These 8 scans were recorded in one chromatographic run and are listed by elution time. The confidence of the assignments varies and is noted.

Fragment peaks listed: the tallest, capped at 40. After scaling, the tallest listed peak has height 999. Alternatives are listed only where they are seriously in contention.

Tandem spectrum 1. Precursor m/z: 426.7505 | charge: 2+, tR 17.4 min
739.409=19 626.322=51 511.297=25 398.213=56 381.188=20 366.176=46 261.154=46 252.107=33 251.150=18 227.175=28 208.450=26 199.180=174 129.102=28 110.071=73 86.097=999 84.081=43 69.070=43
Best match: LLDLHNK [35%]; alternatively ILDLHNK [30%]; alternatively ILDIHNK [30%]
Peak identities, taking the likeliest candidate:
739.409=19[y6] 626.322=51[y5] 511.297=25[y4] 398.213=56[y3] 381.188=20[y3-NH3] 366.176=46[internal DLH] 261.154=46[y2] 252.107=33[internal HN] 251.150=18[internal LH] 227.175=28[b2] 208.450=26[?] 199.180=174[a2] 129.102=28[y1-H2O] 110.071=73[immonium H] 86.097=999[immonium L/I] 84.081=43[immonium K-NH3] 69.070=43[?]

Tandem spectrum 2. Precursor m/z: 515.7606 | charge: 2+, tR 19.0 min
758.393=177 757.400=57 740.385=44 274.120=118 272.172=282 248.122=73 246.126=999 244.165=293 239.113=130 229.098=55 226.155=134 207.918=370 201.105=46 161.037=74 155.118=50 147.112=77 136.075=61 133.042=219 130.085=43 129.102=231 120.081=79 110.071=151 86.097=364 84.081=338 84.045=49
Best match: C[Carbamidomethyl]IFQHTPK [90%]
Elemental formula: C46H71N13O12S
Calculated mass: 1029.5066 Da
Error: +0.1 ppm
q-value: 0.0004
Residues whose order the peaks leave open: C1-I2, F3-T6
Peak identities:
758.393=177[?] 757.400=57[y6] 740.385=44[y6-NH3] 274.120=118[b2] 272.172=282[?] 248.122=73[?] 246.126=999[a2] 244.165=293[y2] 239.113=130[internal HT] 229.098=55[?] 226.155=134[y2-H2O] 207.918=370[?] 201.105=46[?] 161.037=74[?] 155.118=50[?] 147.112=77[y1] 136.075=61[?] 133.042=219[a1] 130.085=43[y1-NH3] 129.102=231[y1-H2O] 120.081=79[immonium F] 110.071=151[immonium H] 86.097=364[immonium L/I] 84.081=338[immonium K-NH3] 84.045=49[immonium Q-NH3]

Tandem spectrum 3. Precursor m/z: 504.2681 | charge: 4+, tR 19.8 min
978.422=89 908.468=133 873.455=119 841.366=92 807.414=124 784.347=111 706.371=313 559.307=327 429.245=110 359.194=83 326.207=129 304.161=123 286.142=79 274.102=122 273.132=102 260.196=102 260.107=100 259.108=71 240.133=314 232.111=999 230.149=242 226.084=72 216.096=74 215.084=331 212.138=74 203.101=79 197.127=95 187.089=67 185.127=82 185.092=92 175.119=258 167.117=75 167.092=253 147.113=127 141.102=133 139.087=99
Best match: none found

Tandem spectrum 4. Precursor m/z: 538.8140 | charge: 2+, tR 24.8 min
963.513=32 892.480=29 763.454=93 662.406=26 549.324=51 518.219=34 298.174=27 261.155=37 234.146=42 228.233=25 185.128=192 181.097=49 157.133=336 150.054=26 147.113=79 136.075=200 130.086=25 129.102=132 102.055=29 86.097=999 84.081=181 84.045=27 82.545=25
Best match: LAETLTTISK [99%]
Elemental formula: C47H85N11O17
Calculated mass: 1075.6125 Da
Error: +0.9 ppm
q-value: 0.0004
Residues whose order the peaks leave open: L1-A2, T6-I8
Peak identities:
963.513=32[?] 892.480=29[?] 763.454=93[y7] 662.406=26[y6] 549.324=51[y5] 518.219=34[?] 298.174=27[?] 261.155=37[?] 234.146=42[y2] 228.233=25[?] 185.128=192[b2] 181.097=49[?] 157.133=336[a2] 150.054=26[?] 147.113=79[y1] 136.075=200[?] 130.086=25[y1-NH3] 129.102=132[y1-H2O] 102.055=29[immonium E] 86.097=999[immonium L/I] 84.081=181[immonium K-NH3] 84.045=27[immonium E-H2O] 82.545=25[?]

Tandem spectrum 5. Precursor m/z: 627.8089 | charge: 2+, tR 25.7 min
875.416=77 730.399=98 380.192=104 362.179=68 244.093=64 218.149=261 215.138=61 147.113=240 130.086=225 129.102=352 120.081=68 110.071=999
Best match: ELHWDNEIAK [90%]
Elemental formula: C56H83N15O18
Calculated mass: 1253.6041 Da
Error: -0.6 ppm
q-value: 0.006
Residues whose order the peaks leave open: E1-H3, W4-I8
Peak identities:
875.416=77[y7] 730.399=98[?] 380.192=104[b3] 362.179=68[b3-H2O] 244.093=64[internal NE] 218.149=261[y2] 215.138=61[a2] 147.113=240[y1] 130.086=225[y1-NH3] 129.102=352[y1-H2O] 120.081=68[?] 110.071=999[immonium H]

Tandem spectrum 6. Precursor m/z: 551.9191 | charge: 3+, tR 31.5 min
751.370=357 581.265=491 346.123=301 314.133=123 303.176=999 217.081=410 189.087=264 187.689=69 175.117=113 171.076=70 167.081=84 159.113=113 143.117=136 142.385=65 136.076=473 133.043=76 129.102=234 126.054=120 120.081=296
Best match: SEELPSEMGIYDQR [90%]
Elemental formula: C69H108N18O27S
Calculated mass: 1652.7352 Da
Error: +0.2 ppm
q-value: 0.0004
Residues whose order the peaks leave open: S1-E2, L4-M8, G9-I10, Y11-D12
Peak identities:
751.370=357[y6] 581.265=491[y4] 346.123=301[b3] 314.133=123[internal PSE] 303.176=999[y2] 217.081=410[b2] 189.087=264[a2] 187.689=69[?] 175.117=113[y1] 171.076=70[?] 167.081=84[?] 159.113=113[?] 143.117=136[?] 142.385=65[?] 136.076=473[immonium Y] 133.043=76[?] 129.102=234[?] 126.054=120[?] 120.081=296[?]

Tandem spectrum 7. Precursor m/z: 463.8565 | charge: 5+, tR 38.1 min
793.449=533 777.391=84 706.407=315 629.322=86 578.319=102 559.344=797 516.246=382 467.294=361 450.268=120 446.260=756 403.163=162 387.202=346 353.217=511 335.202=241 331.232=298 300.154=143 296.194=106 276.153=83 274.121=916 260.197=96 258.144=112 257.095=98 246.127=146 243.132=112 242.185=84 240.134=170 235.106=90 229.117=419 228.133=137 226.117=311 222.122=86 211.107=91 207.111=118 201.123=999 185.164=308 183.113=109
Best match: IC[Carbamidomethyl]LELDIVQEAIKKEEKEK [90%]
Elemental formula: C101H175N25O34S
Calculated mass: 2314.2454 Da
Error: +0.3 ppm
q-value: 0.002
Residues whose order the peaks leave open: I1-C2, D6-K17, E18-K19
Peak identities:
793.449=533[?] 777.391=84[?] 706.407=315[?] 629.322=86[b5] 578.319=102[?] 559.344=797[?] 516.246=382[b4] 467.294=361[?] 450.268=120[?] 446.260=756[?] 403.163=162[internal C[Carbamidomethyl]LE] 387.202=346[b3] 353.217=511[?] 335.202=241[?] 331.232=298[?] 300.154=143[?] 296.194=106[?] 276.153=83[y2] 274.121=916[b2] 260.197=96[?] 258.144=112[y2-H2O] 257.095=98[?] 246.127=146[a2] 243.132=112[?] 242.185=84[?] 240.134=170[?] 235.106=90[?] 229.117=419[?] 228.133=137[?] 226.117=311[?] 222.122=86[?] 211.107=91[?] 207.111=118[?] 201.123=999[?] 185.164=308[?] 183.113=109[?]

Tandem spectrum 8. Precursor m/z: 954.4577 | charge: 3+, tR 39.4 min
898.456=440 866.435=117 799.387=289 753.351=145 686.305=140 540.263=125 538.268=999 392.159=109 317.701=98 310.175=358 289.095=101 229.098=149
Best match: KADDGQALVFC[Carbamidomethyl]QYGTGGNILSQPMYK [90%]
Elemental formula: C125H193N33O40S2
Calculated mass: 2860.3524 Da
Error: -0.4 ppm
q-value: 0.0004
Residues whose order the peaks leave open: K1-A7, F10-I19, S21-Q22, P23-M24, Y25-K26
Peak identities:
898.456=440[b9] 866.435=117[y7] 799.387=289[b8] 753.351=145[y6] 686.305=140[b7] 540.263=125[?] 538.268=999[y4] 392.159=109[internal PMY] 317.701=98[?] 310.175=358[y2] 289.095=101[internal C[Carbamidomethyl]Q] 229.098=149[internal PM]

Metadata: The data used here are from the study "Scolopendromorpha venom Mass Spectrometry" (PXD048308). About 5 ug whole venom digested with an all-in-one trypsin kit, spiked with digested E. coli standard proteins; nanoLC C18 60 min gradient, Q Exactive HF data-dependent top-20 HCD, positive mode. Conditions of this sample: organism: Hemiscolopendra marginata; material: whole venom; extract: tryptic digest with spiked E. coli protein standards. The proteins had been digested by trypsin. Instrument for these spectra: Q Exactive HF.